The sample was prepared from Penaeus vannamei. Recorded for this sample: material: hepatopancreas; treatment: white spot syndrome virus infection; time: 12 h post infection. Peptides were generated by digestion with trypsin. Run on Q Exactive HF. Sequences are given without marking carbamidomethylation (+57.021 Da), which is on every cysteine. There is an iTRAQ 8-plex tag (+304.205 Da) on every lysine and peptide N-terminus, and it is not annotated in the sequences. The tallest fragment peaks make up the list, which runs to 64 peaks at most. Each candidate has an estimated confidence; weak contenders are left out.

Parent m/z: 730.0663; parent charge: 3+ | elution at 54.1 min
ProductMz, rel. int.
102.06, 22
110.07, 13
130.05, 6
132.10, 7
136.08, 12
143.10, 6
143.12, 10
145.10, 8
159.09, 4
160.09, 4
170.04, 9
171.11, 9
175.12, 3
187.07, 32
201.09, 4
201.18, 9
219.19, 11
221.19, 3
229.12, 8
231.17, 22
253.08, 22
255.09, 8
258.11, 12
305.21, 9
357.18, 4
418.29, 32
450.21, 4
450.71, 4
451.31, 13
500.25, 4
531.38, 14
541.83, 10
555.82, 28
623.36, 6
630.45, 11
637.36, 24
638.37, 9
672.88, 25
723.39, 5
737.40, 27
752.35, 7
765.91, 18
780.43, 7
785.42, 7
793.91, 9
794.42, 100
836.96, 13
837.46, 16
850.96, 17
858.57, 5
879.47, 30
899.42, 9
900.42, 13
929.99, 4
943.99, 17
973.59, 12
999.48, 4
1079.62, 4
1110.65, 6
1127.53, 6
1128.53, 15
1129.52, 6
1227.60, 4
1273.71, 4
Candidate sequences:
- IIVVEDHYAEGGIGEAVL: confident
PTMs: only the fixed ones; Calculated monoisotopic mass: 2187.1730 Da; Precursor mass error: +1.9 ppm; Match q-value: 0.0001; Termini: one end was not made by the enzyme
Identified fragments: 102.06 E immonium, 110.07 H immonium, 132.10 y1+, 136.08 Y immonium, 143.12 GI-CO internal, 171.11 GI internal, 187.07 EG internal, 201.09 AE internal, 229.12 VE internal, 231.17 y2+, 258.11 AEG internal, 357.18 EGGI internal, 418.29 b1+, 531.38 b2+, 555.82 b7++, 630.45 b3+, 637.36 b8++, 672.88 b9++, 737.40 b10++, 765.91 b11++, 785.42 b12-H2O++, 794.42 b12++, 850.96 b13++, 858.57 b5+, 879.47 b14++, 943.99 b15++, 973.59 b6+, 1110.65 b7+, 1273.71 b8+